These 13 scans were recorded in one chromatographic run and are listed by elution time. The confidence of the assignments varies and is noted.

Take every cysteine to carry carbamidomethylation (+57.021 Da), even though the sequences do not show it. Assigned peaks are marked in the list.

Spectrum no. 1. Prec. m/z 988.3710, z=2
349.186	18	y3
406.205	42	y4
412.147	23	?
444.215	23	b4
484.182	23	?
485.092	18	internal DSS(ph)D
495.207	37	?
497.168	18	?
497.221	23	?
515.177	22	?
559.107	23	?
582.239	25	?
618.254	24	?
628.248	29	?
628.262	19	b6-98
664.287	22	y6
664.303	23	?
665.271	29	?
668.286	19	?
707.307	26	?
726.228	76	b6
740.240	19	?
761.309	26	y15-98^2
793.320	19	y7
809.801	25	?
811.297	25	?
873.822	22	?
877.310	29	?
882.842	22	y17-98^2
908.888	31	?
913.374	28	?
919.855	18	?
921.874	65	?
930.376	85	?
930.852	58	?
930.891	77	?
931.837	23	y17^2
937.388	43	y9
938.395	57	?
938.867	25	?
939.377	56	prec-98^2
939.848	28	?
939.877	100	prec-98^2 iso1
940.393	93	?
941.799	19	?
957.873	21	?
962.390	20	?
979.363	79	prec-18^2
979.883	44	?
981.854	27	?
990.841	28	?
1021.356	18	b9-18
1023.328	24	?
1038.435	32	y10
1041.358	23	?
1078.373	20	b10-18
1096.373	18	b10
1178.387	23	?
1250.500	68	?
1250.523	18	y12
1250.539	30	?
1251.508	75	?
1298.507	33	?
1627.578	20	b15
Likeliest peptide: LQDSS(ph)DPDTGSEEEGSSR
Conf.: likely, 75%
Lower-ranked matches: LQDS(ph)SDPDTGSEEEGSSR (long shot, 25%)
Observed mass: 1974.727 Da

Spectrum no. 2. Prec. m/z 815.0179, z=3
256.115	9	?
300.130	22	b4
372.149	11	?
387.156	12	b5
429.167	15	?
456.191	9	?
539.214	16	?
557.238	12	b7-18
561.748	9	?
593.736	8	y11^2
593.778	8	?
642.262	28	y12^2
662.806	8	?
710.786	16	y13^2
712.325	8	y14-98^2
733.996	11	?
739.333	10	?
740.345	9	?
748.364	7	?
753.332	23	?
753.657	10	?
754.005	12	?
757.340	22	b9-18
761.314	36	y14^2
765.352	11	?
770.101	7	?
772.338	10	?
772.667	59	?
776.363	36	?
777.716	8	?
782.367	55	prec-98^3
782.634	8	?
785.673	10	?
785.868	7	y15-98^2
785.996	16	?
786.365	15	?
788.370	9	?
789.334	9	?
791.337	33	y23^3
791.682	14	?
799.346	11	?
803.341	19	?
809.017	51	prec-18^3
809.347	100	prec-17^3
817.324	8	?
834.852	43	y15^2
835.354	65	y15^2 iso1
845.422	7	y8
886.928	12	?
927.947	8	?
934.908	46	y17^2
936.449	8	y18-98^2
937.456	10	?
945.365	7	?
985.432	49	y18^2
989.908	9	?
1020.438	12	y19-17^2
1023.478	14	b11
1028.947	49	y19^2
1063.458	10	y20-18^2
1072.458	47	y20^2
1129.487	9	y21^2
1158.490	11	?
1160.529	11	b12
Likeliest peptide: AGGNSSTSIFTHPS(ph)SSGGHQGPHR
Conf.: long shot, 35%
Lower-ranked matches: AGGNSSTSIFTHPSSS(ph)GGHQGPHR (long shot, 30%); AGGNSSTSIFTHPSS(ph)SGGHQGPHR (long shot, 25%)
Observed mass: 2442.032 Da

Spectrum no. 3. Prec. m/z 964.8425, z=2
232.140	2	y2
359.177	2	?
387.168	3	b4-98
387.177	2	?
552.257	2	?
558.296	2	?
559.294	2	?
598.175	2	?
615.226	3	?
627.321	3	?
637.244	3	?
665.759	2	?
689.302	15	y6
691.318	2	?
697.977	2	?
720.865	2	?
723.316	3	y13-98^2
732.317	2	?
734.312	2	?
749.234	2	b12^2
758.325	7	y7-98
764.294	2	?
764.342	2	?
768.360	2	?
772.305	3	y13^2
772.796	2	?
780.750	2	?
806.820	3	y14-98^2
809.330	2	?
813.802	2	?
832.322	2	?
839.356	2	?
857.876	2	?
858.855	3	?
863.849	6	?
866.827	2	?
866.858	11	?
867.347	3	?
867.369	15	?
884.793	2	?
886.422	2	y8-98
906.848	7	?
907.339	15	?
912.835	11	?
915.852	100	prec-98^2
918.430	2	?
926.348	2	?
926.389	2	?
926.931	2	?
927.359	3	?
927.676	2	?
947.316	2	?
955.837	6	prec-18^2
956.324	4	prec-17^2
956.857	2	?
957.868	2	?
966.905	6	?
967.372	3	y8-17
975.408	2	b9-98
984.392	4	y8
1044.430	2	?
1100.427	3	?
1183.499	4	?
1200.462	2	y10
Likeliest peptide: SMS(ph)VDETDKS(ph)PCEAGR
Conf.: toss-up, 55%
Lower-ranked matches: S(ph)MSVDETDKS(ph)PCEAGR (toss-up, 45%)
Observed mass: 1927.670 Da

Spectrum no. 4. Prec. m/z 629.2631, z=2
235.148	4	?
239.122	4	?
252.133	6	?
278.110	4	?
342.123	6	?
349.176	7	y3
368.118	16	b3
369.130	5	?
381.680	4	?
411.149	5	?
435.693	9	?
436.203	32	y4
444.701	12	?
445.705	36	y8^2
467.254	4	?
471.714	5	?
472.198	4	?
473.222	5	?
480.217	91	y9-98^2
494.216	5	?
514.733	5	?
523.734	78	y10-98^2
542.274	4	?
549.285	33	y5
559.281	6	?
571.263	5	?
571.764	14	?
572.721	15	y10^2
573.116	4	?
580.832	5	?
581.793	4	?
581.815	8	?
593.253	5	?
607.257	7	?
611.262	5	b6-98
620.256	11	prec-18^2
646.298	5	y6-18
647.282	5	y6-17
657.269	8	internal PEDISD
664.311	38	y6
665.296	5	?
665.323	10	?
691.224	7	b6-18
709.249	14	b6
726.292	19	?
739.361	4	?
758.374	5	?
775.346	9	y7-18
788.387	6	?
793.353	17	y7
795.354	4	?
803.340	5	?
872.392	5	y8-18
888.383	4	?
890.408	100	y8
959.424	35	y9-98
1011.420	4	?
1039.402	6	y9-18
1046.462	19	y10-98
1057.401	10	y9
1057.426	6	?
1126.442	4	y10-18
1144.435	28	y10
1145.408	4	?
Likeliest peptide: ISS(ph)PEDISDSK
Conf.: near certain, 99%
Lower-ranked matches: nothing close
Bonds covered: 8 of 10 | Observed mass: 1256.512 Da | Residues whose order the peaks leave open: D9-K11

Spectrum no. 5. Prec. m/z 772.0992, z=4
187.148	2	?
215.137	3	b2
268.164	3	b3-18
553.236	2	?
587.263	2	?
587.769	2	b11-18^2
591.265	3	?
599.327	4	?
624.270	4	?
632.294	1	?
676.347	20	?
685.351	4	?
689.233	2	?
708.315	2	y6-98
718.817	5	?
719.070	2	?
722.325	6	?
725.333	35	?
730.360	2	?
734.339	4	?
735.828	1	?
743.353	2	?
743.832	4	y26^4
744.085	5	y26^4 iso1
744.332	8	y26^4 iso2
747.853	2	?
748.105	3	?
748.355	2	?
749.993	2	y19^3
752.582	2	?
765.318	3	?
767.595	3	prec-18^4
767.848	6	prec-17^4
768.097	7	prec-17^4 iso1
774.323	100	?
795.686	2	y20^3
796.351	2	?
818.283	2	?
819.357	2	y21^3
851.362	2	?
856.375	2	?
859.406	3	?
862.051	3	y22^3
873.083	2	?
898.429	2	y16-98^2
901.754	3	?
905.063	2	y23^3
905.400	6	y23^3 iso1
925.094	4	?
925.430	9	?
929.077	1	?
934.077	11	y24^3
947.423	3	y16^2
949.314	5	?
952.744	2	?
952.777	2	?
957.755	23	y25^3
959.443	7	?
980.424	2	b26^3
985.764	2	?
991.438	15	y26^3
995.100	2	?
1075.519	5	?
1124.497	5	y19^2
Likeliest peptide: LTASEQAHPQEPAESAHEPRLS(ph)AEYEK
Conf.: likely, 70%
Lower-ranked matches: LTASEQAHPQEPAES(ph)AHEPRLSAEYEK (long shot, 15%)
Observed mass: 3084.368 Da

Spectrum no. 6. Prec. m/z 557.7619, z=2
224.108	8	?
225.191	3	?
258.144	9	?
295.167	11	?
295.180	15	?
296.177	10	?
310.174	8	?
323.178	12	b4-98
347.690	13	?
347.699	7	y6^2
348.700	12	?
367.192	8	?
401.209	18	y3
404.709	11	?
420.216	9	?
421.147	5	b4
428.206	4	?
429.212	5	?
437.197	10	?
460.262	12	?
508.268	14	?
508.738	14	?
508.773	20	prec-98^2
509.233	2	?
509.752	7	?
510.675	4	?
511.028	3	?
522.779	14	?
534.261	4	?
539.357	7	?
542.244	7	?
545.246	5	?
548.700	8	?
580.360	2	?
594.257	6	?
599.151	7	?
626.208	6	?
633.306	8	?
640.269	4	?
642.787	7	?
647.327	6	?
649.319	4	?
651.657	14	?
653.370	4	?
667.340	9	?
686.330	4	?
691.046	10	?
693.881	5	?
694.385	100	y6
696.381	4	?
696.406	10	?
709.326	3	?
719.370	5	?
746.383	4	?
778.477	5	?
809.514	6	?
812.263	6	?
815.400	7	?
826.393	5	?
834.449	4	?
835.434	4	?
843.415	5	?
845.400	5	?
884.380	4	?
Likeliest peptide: GS(ph)PVPPVPER
Conf.: toss-up, 60%
Lower-ranked matches: nothing close
Observed mass: 1113.509 Da

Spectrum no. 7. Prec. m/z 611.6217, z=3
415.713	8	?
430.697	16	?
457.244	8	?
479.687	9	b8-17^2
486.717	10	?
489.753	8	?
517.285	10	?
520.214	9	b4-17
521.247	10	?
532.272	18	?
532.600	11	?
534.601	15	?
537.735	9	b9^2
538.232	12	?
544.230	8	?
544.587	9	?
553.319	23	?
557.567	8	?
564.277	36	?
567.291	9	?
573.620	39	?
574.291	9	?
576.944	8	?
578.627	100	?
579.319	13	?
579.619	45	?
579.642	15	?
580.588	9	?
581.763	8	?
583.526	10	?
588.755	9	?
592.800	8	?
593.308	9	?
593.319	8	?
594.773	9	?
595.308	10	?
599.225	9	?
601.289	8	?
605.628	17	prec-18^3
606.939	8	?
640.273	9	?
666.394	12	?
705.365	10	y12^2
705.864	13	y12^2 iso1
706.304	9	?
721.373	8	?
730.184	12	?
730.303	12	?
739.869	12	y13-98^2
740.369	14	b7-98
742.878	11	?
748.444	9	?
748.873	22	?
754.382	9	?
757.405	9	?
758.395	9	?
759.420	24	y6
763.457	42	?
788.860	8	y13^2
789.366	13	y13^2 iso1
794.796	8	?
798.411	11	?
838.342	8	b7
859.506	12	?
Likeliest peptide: KQS(ph)LGEDHVILEEQK
Conf.: toss-up, 50%
Lower-ranked matches: PASM(ox)EEKDSLPNNKEK (long shot, 5%)
Observed mass: 1831.843 Da

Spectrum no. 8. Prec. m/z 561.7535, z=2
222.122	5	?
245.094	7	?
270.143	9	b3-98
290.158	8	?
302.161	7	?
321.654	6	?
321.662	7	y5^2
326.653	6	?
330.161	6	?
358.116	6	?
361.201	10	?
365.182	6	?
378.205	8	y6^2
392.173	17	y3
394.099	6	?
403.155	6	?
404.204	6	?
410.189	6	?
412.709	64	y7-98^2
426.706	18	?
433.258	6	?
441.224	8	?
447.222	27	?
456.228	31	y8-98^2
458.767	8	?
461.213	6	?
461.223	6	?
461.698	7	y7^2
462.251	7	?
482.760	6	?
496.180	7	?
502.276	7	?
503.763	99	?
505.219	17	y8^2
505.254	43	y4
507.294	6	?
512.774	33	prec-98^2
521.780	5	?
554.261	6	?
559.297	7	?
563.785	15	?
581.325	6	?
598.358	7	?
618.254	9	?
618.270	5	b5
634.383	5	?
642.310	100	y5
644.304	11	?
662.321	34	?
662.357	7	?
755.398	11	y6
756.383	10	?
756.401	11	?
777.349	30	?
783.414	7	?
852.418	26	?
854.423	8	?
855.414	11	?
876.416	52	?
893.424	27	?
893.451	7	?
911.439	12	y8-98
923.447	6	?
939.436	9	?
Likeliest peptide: ISS(ph)IHLCGR
Conf.: very likely, 90%
Lower-ranked matches: IS(ph)SIHLCGR (long shot, 5%)
Bonds covered: 6 of 8 | Observed mass: 1121.492 Da | Residues whose order the peaks leave open: C7-R9

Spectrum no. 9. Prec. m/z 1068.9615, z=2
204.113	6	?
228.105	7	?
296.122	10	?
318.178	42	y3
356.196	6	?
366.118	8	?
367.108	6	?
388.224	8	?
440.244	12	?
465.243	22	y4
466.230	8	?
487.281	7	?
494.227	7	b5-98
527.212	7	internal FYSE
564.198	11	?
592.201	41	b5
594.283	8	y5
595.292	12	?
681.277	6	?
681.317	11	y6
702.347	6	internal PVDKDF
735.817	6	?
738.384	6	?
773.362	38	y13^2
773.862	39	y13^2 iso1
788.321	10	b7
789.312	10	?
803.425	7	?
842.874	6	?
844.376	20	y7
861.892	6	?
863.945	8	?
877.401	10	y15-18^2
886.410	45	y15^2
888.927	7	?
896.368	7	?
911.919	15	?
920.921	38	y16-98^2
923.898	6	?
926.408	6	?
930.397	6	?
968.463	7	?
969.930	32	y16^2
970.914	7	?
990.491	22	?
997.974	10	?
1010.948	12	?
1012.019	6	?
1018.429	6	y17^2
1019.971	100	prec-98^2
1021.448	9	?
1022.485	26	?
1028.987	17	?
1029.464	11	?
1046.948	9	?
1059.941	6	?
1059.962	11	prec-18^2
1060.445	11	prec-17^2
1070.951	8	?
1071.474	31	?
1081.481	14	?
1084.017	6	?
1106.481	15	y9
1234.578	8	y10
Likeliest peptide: TPS(ph)PEPVDKDFYSEFGNK
Conf.: very likely, 85%
Lower-ranked matches: T(ph)PSPEPVDKDFYSEFGNK (long shot, 15%)
Bonds covered: 12 of 17 | Observed mass: 2135.908 Da | Residues whose order the peaks leave open: P4-E5, P6-V7, D10-F11, G16-K18

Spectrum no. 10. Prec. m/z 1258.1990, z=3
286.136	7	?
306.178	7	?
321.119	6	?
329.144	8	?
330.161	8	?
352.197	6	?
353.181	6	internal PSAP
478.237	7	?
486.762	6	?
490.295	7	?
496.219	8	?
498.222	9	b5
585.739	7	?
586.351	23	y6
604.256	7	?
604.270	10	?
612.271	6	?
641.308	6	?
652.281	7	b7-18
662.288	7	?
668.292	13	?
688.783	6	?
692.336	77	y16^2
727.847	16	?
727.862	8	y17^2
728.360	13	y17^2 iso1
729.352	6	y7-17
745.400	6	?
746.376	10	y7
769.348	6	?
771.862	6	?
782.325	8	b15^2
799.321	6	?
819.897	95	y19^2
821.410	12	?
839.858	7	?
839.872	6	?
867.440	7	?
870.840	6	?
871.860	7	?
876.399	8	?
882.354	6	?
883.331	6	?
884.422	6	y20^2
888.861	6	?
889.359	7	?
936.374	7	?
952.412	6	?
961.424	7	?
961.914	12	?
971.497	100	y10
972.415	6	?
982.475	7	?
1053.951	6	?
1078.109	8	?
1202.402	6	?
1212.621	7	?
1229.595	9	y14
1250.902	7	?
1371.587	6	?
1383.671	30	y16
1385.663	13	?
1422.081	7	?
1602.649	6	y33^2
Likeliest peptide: (ac)-AEPSAATQSHS(ph)ISSSS(ph)FGAEPSAPGGGGSPGACPALGTK
Conf.: long shot, 5%
Lower-ranked matches: (ac)-AEPSAATQSHS(ph)ISS(ph)SSFGAEPSAPGGGGSPGACPALGTK (long shot, 5%); (ac)-AEPSAATQSHS(ph)ISSS(ph)SFGAEPSAPGGGGSPGACPALGTK (long shot, 5%); (ac)-AEPSAATQSHS(ph)IS(ph)SSSFGAEPSAPGGGGSPGACPALGTK (long shot, 5%)
Observed mass: 3771.575 Da

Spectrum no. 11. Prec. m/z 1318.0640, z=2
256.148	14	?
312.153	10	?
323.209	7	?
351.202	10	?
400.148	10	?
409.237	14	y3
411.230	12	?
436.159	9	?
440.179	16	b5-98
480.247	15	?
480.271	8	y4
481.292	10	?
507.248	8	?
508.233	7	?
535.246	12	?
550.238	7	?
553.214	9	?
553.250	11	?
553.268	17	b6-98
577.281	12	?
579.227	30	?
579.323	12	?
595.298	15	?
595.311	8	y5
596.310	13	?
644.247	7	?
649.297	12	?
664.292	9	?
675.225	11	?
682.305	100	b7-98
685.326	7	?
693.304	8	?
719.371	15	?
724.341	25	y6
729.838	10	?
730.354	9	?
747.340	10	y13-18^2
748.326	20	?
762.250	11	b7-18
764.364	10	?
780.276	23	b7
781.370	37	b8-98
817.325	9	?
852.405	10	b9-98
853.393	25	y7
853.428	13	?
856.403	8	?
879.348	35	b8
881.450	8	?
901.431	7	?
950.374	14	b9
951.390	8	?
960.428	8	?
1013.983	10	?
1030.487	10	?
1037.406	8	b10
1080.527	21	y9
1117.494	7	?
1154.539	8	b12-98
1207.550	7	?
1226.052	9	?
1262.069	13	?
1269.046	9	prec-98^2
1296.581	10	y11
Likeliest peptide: DS(ph)PASLEVASSQSSENLEEDAVYK
Conf.: likely, 65%
Lower-ranked matches: DSPAS(ph)LEVASSQSSENLEEDAVYK (long shot, 30%)
Observed mass: 2634.113 Da

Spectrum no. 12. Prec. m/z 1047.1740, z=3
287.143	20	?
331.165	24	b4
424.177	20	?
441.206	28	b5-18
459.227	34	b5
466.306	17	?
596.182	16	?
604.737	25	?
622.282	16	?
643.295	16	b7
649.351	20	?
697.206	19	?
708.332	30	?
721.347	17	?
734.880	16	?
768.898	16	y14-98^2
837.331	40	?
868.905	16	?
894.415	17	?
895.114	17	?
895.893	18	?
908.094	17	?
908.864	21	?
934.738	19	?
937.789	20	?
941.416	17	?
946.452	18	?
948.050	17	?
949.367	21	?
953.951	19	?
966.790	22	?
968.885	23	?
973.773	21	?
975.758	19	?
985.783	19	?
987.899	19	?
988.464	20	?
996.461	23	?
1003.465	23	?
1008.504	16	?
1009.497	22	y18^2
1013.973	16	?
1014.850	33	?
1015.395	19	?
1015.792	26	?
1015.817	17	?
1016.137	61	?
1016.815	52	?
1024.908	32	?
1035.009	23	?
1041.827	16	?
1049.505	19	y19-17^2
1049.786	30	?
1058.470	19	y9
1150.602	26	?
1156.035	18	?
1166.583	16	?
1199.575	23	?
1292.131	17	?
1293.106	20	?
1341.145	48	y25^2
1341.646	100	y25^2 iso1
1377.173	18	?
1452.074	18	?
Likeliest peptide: GSVSQPSTPSPPKPTGIFQTSANSS(ph)FEPVK
Conf.: long shot, 25%
Lower-ranked matches: GSVSQPSTPSPPKPTGIFQTSANS(ph)SFEPVK (long shot, 20%)
Observed mass: 3138.500 Da

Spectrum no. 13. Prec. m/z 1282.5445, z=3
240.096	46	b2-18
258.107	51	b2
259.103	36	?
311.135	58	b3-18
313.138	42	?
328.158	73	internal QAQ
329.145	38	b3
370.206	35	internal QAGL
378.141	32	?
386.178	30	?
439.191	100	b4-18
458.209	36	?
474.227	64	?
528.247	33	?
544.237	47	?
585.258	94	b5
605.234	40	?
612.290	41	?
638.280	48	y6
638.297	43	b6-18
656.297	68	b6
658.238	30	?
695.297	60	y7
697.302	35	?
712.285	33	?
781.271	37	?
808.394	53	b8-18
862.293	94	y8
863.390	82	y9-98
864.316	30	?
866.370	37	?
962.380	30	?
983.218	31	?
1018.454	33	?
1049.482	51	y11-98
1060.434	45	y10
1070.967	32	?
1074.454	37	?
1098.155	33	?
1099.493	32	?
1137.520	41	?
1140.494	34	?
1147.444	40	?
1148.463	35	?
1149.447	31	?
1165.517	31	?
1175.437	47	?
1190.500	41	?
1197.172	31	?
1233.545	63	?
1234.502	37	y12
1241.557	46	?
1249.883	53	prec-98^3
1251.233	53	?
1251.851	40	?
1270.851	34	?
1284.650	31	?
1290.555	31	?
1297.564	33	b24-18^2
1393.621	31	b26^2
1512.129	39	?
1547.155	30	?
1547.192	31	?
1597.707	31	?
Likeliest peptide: EQAQQAGLDDEVPHGQESDLFSETSSVVS(ph)GSEMSGK
Conf.: toss-up, 55%
Lower-ranked matches: EQAQQAGLDDEVPHGQESDLFSETSSVVSGS(ph)EMSGK (long shot, 20%); EQAQQAGLDDEVPHGQESDLFSETSSVVSGSEMS(ph)GK (long shot, 10%)
Observed mass: 3844.612 Da

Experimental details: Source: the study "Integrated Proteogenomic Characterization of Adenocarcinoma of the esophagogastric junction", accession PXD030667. The analysed material came from Homo sapiens. Protein digestion was performed with trypsin. Instrument for these spectra: autoflex.